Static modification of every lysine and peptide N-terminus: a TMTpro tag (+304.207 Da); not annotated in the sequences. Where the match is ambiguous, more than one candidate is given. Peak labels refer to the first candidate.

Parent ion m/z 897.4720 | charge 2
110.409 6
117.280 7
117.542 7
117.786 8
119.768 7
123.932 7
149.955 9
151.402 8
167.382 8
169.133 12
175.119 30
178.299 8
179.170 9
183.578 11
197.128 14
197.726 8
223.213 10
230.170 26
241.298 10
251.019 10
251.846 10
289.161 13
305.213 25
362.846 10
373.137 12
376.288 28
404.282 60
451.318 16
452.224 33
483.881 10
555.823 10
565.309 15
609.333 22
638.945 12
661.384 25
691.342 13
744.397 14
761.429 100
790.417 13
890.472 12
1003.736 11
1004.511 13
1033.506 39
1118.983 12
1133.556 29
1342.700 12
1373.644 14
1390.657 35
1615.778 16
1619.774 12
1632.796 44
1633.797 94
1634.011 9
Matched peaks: 175.119 [y1 +R]; 289.161 [y2 +N]; 452.224 [y3 +Y]; 565.309 [y4 +I]; 761.429 [y6 +PV]; 890.472 [y7 +E]; 1004.511 [y8 +N]; 1133.556 [y9 +E]; 1390.657 [y11 +QE]; 404.282 [b1 +V]; 661.384 [b3 +QE]; 1033.506 [b6 +ENE]; 744.397 [y6-NH3]; 376.288 [a1]; 169.133 [PV-CO internal]; 197.128 [PV internal]; 373.137 [EEN internal]; 305.213 [cleaved tag]
Proposed peptide: VQEENEPVIYNR
Certainty: confident
Modified residues: only the fixed ones
Precursor mass error: +0.8 ppm
Share of listed intensity explained: 50%
Order not shown by the fragments: Q2-E3, P7-V8

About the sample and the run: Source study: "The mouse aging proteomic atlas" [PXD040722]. The sample was sourced from Mus musculus. The sample was digested using trypsin. Instrument = Orbitrap Fusion Lumos.